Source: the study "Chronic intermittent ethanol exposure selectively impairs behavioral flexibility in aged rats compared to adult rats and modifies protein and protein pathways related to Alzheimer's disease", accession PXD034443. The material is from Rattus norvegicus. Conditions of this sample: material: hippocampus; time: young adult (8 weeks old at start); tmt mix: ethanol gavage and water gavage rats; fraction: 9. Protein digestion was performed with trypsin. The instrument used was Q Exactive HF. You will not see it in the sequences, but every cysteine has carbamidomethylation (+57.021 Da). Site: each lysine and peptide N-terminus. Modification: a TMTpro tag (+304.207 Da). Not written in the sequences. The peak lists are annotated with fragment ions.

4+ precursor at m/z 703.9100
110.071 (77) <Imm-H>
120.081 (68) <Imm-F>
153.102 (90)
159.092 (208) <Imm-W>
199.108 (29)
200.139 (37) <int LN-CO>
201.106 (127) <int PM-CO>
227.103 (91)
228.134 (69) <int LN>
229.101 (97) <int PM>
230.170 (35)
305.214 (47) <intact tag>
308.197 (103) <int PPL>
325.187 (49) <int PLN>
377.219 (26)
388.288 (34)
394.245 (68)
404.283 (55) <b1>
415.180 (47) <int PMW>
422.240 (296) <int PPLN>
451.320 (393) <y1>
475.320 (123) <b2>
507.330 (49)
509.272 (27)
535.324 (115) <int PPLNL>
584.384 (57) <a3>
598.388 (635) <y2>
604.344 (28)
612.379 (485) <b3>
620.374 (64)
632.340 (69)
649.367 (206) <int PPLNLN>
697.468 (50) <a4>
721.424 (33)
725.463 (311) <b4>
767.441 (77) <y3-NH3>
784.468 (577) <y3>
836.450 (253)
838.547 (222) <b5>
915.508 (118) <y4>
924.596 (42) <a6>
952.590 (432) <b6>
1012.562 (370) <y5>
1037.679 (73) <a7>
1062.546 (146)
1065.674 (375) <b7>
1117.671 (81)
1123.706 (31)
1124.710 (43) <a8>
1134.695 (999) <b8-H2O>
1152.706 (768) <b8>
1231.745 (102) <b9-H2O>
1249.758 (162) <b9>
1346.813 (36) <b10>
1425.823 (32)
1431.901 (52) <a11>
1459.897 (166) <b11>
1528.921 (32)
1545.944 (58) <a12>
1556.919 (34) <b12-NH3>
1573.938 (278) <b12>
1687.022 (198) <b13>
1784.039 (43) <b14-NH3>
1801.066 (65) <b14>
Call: VAHILNLSPPLNLNPMWFK [high, 99%]
Elemental formula: C121[13C]14H212N28[15N]4O30S | Bond coverage: 18 of 18